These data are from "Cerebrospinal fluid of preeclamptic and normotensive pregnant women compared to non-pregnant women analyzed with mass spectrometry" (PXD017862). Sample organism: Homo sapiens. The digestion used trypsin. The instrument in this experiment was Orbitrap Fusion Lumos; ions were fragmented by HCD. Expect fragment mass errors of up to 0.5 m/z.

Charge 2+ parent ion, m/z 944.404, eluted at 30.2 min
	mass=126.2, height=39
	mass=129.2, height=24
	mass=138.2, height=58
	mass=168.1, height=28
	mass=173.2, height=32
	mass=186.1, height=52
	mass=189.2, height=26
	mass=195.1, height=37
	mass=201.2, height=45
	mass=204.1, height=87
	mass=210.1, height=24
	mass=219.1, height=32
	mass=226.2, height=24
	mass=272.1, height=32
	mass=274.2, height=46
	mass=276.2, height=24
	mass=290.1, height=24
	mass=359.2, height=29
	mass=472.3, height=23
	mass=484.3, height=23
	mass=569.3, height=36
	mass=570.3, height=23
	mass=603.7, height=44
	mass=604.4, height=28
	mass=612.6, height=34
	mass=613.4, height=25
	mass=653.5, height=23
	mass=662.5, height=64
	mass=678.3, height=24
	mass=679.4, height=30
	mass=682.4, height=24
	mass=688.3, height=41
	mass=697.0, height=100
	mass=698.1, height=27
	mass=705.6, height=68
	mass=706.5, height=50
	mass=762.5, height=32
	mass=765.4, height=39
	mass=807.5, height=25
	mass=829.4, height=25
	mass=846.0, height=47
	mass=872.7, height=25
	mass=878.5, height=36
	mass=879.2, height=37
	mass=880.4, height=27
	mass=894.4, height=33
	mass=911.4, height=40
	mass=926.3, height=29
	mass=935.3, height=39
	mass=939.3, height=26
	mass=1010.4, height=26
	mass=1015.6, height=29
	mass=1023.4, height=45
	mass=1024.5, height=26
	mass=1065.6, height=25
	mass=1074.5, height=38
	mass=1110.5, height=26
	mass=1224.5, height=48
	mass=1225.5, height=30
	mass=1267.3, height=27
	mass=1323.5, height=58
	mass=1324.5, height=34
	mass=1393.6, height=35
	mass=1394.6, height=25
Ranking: {"GHPQEESEESNVSMASLG": "confident"}
PTMs: none
Elemental formula: C75H118N22O33S
Bond coverage: 10 of 17
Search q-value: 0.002
Protein match: Secretogranin-1 (CHGB, P05060)
Protein positions: 305-322
Residues whose order the peaks leave open: G1-H2, P3-E6, S13-A15, L17-G18
Matched peaks:
	mass=126.2, height=39 [?]
	mass=129.2, height=24 [?]
	mass=138.2, height=58 [?]
	mass=168.1, height=28 [?]
	mass=173.2, height=32 [?]
	mass=186.1, height=52 [?]
	mass=189.2, height=26 [y2]
	mass=195.1, height=37 [b2]
	mass=201.2, height=45 [?]
	mass=204.1, height=87 [?]
	mass=210.1, height=24 [?]
	mass=219.1, height=32 [?]
	mass=226.2, height=24 [?]
	mass=272.1, height=32 [?]
	mass=274.2, height=46 [?]
	mass=276.2, height=24 [y3]
	mass=290.1, height=24 [?]
	mass=359.2, height=29 [?]
	mass=472.3, height=23 [?]
	mass=484.3, height=23 [?]
	mass=569.3, height=36 [?]
	mass=570.3, height=23 [?]
	mass=603.7, height=44 [?]
	mass=604.4, height=28 [?]
	mass=612.6, height=34 [?]
	mass=613.4, height=25 [?]
	mass=653.5, height=23 [?]
	mass=662.5, height=64 [b12 2+]
	mass=678.3, height=24 [b6]
	mass=679.4, height=30 [?]
	mass=682.4, height=24 [?]
	mass=688.3, height=41 [?]
	mass=697.0, height=100 [?]
	mass=698.1, height=27 [?]
	mass=705.6, height=68 [?]
	mass=706.5, height=50 [?]
	mass=762.5, height=32 [?]
	mass=765.4, height=39 [b7]
	mass=807.5, height=25 [?]
	mass=829.4, height=25 [?]
	mass=846.0, height=47 [?]
	mass=872.7, height=25 [?]
	mass=878.5, height=36 [?]
	mass=879.2, height=37 [?]
	mass=880.4, height=27 [?]
	mass=894.4, height=33 [b8]
	mass=911.4, height=40 [?]
	mass=926.3, height=29 [?]
	mass=935.3, height=39 [parent-H2O 2+]
	mass=939.3, height=26 [?]
	mass=1010.4, height=26 [?]
	mass=1015.6, height=29 [?]
	mass=1023.4, height=45 [b9]
	mass=1024.5, height=26 [b9 iso1]
	mass=1065.6, height=25 [?]
	mass=1074.5, height=38 [?]
	mass=1110.5, height=26 [b10]
	mass=1224.5, height=48 [b11]
	mass=1225.5, height=30 [b11 iso1]
	mass=1267.3, height=27 [?]
	mass=1323.5, height=58 [b12]
	mass=1324.5, height=34 [b12 iso1]
	mass=1393.6, height=35 [?]
	mass=1394.6, height=25 [?]